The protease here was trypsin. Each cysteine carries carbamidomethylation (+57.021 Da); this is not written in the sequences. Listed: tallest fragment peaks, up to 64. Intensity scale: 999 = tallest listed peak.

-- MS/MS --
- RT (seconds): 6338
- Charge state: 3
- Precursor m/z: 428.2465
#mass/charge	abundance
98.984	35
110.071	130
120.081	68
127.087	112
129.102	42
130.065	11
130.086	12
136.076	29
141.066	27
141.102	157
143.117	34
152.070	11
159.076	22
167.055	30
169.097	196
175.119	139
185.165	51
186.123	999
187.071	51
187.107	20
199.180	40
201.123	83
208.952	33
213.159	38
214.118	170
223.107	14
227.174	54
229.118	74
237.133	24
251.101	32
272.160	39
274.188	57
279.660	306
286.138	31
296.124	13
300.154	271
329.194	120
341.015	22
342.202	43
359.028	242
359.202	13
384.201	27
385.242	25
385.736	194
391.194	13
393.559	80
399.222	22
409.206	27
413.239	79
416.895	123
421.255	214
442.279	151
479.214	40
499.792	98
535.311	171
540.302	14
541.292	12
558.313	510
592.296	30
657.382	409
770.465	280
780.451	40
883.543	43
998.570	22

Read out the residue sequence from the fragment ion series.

The precursor, m/z 428.2465 with charge state 3+, has neutral mass 1281.718 Da.

y ladder, starting at 19.018 for water plus a proton, read from the C-terminus:
y1 175.119: +156.101 = R
y2 274.188: +99.069 = V
y3 421.255: +147.067 = F
y4 558.313: +137.058 = H
y5 657.382: +99.069 = V
y6 770.465: +113.083 = L/I
y7 883.543: +113.078 = L/I
y8 998.570: +115.027 = D
What is left from the last y ion to MH+: 284.15 = possibly Q + R (order not shown)

These steps get as far as {284.15}DLLVHFVR, leaving the gaps open. I and L are not distinguished.

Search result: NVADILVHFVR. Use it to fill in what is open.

284.15 = NVA (calculated 284.148)
Its calculated mass is 1281.719 Da, and the precursor gives 1281.718.

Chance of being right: 99%
Assignments: immonium H = 110.071, immonium F = 120.081, AD-CO internal = 159.076, y(1) = 175.119, LV-CO internal = 185.165, a(2) = 186.123, AD internal = 187.071, IL-CO internal = 199.180, DI-CO internal = 201.123, LV internal = 213.159, b(2) = 214.118, IL internal = 227.174, DI internal = 229.118, VH internal = 237.133, y(2) = 274.188, y(4)^2+ = 279.660, VAD internal = 286.138, ADI internal = 300.154, y(5)^2+ = 329.194, DIL internal = 342.202, VHF internal = 384.201, y(6)^2+ = 385.736, VADI internal = 399.222, ADIL internal = 413.239, y(3) = 421.255, y(7)^2+ = 442.279, y(8)^2+ = 499.792, y(9)^2+ = 535.311, y(4)-H2O = 540.302, y(4)-NH3 = 541.292, y(4) = 558.313, y(5) = 657.382, y(6) = 770.465, y(7) = 883.543, y(8) = 998.570